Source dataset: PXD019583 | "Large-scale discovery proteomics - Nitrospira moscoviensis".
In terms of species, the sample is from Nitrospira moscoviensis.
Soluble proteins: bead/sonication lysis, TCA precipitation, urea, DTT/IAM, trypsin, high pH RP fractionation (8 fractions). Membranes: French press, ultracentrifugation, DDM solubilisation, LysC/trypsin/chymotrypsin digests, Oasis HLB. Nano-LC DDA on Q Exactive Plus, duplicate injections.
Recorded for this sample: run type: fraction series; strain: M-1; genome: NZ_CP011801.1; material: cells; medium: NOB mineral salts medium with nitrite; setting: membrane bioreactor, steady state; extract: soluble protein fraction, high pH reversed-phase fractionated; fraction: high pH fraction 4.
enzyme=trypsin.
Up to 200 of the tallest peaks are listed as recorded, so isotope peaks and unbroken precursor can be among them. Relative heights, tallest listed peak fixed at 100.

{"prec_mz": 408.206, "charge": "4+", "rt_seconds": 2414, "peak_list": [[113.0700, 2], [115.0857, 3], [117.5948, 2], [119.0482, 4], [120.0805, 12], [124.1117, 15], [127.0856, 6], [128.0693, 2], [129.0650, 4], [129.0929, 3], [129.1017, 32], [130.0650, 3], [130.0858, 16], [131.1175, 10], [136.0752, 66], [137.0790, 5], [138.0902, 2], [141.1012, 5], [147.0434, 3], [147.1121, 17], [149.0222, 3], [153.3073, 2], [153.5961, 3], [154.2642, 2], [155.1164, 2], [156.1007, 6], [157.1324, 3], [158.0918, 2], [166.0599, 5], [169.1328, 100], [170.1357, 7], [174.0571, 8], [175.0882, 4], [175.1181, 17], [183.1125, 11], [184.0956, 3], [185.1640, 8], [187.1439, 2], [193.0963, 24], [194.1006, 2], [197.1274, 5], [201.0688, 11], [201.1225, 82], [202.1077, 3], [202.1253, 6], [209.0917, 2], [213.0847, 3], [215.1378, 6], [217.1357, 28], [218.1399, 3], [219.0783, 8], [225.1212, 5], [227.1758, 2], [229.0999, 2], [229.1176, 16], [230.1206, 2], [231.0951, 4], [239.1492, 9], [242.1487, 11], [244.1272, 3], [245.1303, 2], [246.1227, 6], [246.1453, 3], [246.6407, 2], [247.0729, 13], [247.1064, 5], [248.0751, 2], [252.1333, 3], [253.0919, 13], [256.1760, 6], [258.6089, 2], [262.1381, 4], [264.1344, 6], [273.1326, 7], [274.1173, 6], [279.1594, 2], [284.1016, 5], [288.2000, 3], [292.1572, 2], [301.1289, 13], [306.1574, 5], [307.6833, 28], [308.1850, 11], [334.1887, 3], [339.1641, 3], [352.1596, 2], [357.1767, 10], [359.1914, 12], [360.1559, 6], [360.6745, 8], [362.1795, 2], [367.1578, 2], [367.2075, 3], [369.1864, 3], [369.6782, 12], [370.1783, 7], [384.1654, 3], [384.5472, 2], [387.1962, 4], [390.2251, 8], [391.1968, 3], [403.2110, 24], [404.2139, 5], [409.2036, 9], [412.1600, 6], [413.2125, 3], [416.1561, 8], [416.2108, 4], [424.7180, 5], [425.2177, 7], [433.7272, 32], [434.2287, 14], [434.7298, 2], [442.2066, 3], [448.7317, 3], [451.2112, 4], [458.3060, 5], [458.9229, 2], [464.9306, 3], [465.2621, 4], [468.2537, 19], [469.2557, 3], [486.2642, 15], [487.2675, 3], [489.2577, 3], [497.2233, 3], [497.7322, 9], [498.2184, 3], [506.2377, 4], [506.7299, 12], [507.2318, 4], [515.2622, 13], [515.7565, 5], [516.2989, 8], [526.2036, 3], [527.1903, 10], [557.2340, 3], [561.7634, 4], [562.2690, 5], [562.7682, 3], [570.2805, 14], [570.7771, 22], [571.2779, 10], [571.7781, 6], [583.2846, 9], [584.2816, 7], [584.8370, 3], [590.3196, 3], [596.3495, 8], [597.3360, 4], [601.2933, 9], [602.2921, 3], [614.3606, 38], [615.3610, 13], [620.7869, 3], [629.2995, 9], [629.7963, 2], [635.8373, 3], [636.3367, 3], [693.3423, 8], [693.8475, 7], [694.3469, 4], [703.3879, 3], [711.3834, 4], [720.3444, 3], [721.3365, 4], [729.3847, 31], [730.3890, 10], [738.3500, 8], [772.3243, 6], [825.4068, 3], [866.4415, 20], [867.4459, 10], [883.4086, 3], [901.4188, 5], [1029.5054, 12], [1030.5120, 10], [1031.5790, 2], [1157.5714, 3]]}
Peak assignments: 147.1121 = y_1; 262.1381 = y_2; 359.1914 = y_3; 614.3606 = y_5; 307.6833 = y_5^2; 729.3847 = y_6; 866.4415 = y_7; 433.7272 = y_7^2; 1029.5054 = y_8; 515.2622 = y_8^2; 1157.5714 = y_9; 635.8373 = y_10^2; 693.3423 = y_11^2; 506.2377 = y_12^3; 360.1559 = b_3; 601.2933 = b_5; 901.4188 = b_7; 451.2112 = b_7^2; 129.1017 = y_1-H2O; 130.0858 = y_1-NH3; 244.1272 = y_2-H2O; 596.3495 = y_5-H2O; 597.3360 = y_5-NH3; 711.3834 = y_6-H2O; 424.7180 = y_7-H2O^2; 425.2177 = y_7-NH3^2; 570.2805 = y_9-H2O^2; 570.7771 = y_9-NH3^2; 583.2846 = b_5-H2O; 883.4086 = b_7-H2O; 442.2066 = b_7-H2O^2; 217.1357 = a_2; 352.1596 = internal HDV; 357.1767 = internal DLQ; 369.1864 = internal RPD; 416.1561 = internal YHD; 468.2537 = internal DVRP; 136.0752 = imm Y; 137.0790 = imm Y M+1; 218.1399 = a_2 M+1; 308.1850 = y_5^2 M+1; 434.2287 = y_7^2 M+1; 434.7298 = y_7^2 M+2; 469.2557 = internal DVRP M+1; 571.2779 = y_9-NH3^2 M+1; 571.7781 = y_9-NH3^2 M+2; 602.2921 = b_5 M+1; 615.3610 = y_5 M+1; 636.3367 = y_10^2 M+1; 693.8475 = y_11^2 M+1; 694.3469 = y_11^2 M+2; 730.3890 = y_6 M+1; 867.4459 = y_7 M+1; 1030.5120 = y_8 M+1
Peptide call: LMDLQYHDVRPDK (very strong, 99%)
Formula: C71H112N20O22S
Monoisotopic mass: 1628.7981 Da
Share of listed intensity explained: 43%
Source protein: Pup deamidase/depupylase (dop, A0A0K2GGI6)
Location: 388-400
Observed mass: 1628.795 Da
Order not fixed by the main ion series: V9-R10